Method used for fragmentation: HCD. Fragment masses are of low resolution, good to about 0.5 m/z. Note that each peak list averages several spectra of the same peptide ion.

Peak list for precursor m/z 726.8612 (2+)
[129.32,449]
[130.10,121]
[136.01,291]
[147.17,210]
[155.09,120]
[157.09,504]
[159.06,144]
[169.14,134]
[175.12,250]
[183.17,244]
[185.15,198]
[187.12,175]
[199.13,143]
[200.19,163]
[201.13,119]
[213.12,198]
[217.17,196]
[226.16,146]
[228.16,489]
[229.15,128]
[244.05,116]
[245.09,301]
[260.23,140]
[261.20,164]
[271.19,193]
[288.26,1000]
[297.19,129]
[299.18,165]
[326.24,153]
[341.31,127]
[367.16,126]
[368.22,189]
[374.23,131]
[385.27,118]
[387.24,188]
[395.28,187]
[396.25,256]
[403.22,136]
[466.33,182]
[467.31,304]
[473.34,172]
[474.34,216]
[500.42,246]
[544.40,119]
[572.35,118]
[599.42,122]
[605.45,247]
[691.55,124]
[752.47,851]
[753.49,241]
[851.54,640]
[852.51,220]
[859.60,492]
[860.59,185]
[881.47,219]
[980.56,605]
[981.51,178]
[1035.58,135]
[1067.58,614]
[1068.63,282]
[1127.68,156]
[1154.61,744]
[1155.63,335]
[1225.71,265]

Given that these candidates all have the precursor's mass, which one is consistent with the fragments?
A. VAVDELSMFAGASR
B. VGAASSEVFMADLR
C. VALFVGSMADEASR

Option B: VGAASSEVFMADLR. Series b and y, matched ions: 3 for A, 15 for B and 1 for C.

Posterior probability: 0.99
Interpreted peaks: y1 = 175.12; y2 = 288.26; y3 = 403.22; y4 = 474.34; y5 = 605.45; y6 = 752.47; y7 = 851.54; y8 = 980.56; y9 = 1067.58; y10 = 1154.61; y11 = 1225.71; b2 = 157.09; b3 = 228.16; b4 = 299.18; b6 = 473.34; y3-H2O = 385.27; b5-H2O = 368.22; a2 = 129.32; a3 = 200.19; a4 or y2-NH3 = 271.19; y6 M+1 = 753.49; y7 M+1 = 852.51; y8 M+1 = 981.51; y9 M+1 = 1068.63; y10 M+1 = 1155.63